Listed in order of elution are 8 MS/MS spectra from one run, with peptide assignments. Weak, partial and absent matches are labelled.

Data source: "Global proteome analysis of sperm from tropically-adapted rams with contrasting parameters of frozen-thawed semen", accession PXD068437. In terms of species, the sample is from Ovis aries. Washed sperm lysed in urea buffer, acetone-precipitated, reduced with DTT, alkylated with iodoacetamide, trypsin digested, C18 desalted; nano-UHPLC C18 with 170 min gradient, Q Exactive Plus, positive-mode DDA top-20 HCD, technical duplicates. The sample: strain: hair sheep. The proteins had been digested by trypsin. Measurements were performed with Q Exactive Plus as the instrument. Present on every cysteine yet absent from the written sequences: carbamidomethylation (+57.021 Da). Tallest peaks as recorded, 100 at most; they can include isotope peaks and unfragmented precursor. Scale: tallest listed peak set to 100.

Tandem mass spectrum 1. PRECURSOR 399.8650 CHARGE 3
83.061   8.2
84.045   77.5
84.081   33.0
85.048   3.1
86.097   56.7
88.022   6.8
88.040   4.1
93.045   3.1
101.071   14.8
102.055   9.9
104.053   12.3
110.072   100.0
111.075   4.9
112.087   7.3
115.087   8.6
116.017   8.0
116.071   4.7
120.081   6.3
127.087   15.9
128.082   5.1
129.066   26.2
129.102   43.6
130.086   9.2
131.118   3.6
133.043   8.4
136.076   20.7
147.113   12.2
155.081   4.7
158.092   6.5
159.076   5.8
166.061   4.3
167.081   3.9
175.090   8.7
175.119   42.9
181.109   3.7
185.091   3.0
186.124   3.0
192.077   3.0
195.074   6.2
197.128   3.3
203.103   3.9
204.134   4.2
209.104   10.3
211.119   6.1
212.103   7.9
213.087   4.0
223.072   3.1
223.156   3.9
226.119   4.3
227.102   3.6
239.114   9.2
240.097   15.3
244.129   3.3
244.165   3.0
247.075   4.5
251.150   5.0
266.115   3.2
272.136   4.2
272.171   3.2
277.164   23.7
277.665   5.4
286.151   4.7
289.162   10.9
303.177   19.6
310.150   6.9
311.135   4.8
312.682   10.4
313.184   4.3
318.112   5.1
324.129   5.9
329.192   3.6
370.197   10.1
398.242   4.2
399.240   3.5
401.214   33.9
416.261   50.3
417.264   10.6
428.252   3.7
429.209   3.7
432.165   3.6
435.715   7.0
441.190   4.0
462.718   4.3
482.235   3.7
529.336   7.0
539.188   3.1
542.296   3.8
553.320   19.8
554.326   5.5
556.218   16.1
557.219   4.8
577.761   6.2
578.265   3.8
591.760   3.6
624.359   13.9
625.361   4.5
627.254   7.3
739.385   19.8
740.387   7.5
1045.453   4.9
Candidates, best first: unknown

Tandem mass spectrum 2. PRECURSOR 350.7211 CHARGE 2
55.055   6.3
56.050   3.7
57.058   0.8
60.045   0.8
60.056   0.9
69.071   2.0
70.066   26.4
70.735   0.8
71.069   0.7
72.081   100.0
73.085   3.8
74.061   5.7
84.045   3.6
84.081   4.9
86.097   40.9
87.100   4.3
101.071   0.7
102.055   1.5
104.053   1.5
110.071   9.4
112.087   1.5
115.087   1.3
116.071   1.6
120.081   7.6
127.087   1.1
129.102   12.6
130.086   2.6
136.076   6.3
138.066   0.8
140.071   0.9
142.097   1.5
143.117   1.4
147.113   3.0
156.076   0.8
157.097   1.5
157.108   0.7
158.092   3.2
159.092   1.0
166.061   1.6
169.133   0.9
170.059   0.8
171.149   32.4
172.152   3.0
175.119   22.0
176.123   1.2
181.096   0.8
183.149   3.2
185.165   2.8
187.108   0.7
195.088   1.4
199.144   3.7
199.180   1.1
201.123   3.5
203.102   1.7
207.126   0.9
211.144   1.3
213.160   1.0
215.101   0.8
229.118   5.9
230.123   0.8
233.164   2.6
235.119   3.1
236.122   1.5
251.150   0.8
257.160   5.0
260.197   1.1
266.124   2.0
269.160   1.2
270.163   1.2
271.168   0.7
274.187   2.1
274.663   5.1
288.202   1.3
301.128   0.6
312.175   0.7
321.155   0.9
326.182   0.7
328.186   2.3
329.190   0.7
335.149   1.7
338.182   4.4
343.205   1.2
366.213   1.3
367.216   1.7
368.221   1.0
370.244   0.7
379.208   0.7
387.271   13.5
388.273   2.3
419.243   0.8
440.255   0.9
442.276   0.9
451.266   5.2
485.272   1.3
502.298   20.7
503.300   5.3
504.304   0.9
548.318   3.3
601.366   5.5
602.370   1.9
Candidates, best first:
- VVNALGK | less likely
Peak identities: 147.113 y1, 502.298 y5, 601.366 y6, 199.144 b2, 129.102 y1-H2O, 130.086 y1-NH3, 187.108 y2-NH3, 370.244 y4-H2O, 485.272 y5-NH3, 366.213 b4-H2O, 171.149 a2, 72.081 immonium V, 84.081 immonium K-NH3, 86.097 immonium L/I, 73.085 immonium V M+1, 87.100 immonium L/I M+1, 172.152 a2 M+1, 503.300 y5 M+1, 504.304 y5 M+2, 602.370 y6 M+1

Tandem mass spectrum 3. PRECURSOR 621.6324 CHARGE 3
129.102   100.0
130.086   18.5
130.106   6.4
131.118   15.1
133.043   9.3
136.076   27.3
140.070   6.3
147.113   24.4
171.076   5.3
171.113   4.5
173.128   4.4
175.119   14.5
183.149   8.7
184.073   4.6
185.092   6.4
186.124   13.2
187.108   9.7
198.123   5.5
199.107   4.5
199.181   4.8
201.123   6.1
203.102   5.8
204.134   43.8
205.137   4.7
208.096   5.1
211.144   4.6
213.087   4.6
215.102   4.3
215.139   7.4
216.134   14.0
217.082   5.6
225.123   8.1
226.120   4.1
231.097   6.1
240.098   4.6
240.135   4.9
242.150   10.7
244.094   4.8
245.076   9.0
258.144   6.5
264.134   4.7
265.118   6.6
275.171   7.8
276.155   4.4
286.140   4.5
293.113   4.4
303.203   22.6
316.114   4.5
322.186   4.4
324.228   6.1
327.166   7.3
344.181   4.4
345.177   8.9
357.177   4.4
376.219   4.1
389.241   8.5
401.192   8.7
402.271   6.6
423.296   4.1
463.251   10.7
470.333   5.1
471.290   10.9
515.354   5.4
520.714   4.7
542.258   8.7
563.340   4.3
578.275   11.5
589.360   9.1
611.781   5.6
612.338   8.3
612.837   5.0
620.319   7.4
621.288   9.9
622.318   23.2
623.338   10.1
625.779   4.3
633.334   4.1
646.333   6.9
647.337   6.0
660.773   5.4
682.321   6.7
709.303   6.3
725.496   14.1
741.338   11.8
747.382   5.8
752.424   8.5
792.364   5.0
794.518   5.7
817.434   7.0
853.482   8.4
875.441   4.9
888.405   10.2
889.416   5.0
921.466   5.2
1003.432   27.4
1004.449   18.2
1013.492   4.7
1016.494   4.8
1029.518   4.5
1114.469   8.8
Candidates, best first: none found

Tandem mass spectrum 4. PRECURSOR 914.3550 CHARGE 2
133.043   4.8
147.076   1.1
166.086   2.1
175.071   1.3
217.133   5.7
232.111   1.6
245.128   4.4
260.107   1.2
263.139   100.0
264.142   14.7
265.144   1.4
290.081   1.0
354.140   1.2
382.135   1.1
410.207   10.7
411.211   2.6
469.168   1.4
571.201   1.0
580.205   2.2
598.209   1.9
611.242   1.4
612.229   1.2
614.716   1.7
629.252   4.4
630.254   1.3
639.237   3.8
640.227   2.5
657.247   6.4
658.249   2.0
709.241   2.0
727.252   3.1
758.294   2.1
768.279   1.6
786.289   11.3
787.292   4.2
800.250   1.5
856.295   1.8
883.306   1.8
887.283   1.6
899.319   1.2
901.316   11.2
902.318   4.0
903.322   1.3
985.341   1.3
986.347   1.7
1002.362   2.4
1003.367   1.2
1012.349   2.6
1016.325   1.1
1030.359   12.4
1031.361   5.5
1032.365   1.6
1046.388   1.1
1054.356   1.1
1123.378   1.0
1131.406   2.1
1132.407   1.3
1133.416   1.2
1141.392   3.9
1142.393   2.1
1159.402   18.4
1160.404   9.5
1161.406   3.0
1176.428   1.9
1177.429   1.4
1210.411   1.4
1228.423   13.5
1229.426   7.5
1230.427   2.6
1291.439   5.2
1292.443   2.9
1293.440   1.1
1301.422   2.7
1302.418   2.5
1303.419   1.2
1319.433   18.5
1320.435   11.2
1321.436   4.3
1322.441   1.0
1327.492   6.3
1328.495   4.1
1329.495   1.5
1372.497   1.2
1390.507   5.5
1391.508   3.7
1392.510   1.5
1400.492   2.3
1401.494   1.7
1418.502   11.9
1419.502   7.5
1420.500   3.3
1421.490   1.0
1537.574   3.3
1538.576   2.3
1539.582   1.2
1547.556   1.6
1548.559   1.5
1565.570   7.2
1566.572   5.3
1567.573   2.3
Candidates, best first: no peptide assigned

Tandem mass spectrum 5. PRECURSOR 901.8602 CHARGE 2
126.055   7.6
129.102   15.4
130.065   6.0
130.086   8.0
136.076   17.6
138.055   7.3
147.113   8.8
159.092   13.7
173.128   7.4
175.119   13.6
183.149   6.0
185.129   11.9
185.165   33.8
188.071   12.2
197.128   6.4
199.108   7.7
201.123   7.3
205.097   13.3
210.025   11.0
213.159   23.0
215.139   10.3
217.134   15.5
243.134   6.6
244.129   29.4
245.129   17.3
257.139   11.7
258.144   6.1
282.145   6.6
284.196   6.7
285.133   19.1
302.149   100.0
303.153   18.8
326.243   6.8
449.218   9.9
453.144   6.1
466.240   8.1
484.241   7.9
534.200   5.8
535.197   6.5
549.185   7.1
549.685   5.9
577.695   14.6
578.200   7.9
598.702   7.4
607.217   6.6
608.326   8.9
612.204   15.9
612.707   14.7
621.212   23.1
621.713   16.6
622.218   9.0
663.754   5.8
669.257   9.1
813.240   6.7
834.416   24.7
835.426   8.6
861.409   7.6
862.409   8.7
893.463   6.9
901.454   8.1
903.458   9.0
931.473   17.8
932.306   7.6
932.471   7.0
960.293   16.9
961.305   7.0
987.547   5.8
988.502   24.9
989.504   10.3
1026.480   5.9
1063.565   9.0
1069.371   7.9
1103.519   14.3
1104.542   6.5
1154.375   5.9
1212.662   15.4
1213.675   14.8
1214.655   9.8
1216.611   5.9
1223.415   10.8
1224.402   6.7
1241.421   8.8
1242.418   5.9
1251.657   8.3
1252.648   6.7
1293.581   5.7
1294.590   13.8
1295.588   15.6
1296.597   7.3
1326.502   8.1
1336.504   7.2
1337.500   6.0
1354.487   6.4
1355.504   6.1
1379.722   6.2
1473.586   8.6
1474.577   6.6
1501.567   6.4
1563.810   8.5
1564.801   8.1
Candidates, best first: unknown

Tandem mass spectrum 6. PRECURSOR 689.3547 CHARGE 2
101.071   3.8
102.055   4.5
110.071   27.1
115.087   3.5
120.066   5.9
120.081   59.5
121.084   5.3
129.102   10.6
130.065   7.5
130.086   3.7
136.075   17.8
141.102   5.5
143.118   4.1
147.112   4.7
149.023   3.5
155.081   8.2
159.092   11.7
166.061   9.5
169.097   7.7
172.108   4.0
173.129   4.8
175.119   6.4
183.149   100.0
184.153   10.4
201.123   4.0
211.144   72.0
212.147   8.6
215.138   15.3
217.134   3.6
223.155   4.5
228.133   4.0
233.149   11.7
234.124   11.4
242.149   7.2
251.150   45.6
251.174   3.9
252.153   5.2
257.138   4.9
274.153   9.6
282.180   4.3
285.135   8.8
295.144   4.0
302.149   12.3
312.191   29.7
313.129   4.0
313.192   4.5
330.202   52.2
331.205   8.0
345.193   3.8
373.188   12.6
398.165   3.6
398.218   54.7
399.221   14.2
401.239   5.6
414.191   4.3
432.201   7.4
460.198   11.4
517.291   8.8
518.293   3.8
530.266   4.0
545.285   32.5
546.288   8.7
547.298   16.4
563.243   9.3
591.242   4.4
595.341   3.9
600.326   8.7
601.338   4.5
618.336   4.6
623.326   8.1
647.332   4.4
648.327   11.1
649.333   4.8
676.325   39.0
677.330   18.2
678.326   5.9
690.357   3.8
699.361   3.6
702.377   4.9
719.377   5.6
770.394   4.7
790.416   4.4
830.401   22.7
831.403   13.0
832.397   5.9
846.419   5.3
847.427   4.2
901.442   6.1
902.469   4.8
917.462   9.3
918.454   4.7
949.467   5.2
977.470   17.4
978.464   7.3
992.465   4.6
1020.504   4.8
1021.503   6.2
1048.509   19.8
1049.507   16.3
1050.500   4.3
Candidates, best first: none found

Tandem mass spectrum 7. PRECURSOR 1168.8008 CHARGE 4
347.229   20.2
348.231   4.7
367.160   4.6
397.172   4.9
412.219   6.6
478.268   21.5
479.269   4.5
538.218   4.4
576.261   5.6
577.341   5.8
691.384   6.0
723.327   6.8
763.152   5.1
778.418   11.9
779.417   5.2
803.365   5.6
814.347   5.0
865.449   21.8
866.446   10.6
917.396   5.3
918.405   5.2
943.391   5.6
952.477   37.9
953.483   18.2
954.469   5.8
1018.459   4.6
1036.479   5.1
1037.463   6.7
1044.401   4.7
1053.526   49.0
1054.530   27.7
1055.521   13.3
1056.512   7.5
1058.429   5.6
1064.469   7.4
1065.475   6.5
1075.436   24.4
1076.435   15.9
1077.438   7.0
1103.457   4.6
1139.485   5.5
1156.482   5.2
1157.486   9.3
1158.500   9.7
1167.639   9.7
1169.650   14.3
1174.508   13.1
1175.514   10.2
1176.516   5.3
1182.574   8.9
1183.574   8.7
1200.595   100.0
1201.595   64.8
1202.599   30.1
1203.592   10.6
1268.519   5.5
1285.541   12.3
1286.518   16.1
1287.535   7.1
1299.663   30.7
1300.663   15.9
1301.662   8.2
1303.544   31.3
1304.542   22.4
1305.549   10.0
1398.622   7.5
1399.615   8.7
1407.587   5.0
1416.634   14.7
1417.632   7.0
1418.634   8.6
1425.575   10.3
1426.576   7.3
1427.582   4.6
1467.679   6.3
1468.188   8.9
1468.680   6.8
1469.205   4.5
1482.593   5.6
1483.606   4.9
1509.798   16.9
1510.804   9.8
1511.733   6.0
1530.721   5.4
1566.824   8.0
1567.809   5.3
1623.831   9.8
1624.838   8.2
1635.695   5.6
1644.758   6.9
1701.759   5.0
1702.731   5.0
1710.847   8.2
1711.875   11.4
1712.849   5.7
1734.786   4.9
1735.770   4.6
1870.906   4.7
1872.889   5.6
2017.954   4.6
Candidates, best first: no reliable match

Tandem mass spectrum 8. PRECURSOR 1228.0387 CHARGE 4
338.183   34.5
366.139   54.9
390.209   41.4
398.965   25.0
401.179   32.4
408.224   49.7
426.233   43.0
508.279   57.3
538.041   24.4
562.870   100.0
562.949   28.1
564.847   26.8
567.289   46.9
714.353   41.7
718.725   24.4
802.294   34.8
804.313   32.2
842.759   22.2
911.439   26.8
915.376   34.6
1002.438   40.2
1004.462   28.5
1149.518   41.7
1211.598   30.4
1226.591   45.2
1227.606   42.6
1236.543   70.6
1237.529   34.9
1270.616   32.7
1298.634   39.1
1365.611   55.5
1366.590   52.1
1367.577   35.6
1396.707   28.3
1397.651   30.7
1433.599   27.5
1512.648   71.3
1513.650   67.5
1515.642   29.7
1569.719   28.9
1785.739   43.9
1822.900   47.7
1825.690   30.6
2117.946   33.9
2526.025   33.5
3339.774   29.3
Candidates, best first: unidentified